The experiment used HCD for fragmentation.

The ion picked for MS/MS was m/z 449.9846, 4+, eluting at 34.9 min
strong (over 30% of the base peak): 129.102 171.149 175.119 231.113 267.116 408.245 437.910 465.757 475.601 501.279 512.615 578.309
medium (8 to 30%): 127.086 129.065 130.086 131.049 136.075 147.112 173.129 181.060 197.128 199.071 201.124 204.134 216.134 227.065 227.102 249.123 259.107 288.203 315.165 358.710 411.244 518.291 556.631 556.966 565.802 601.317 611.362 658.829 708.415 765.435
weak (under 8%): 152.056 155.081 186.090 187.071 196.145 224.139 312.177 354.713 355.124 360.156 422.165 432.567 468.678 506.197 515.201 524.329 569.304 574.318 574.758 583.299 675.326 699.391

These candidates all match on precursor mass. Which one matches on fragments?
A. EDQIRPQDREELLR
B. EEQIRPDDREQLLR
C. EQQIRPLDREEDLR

Candidate A: EDQIRPQDREELLR. Ion types: b and y; matched: 9 for A, 3 for B and 3 for C.

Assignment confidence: 0.99
Explained peaks: 175.119 [y1]; 408.245 [y6++]; 578.309 [y9++]; 465.757 [y7++]; 437.910 [y10+++]; 475.601 [y11+++]; 518.291 [y12+++]; 556.966 [y13+++ M+1]; 556.631 [y13+++]; 288.203 [y2]; 227.065 [b2-H2O]; 355.124 [b3-H2O]; 569.304 [y9-H2O++]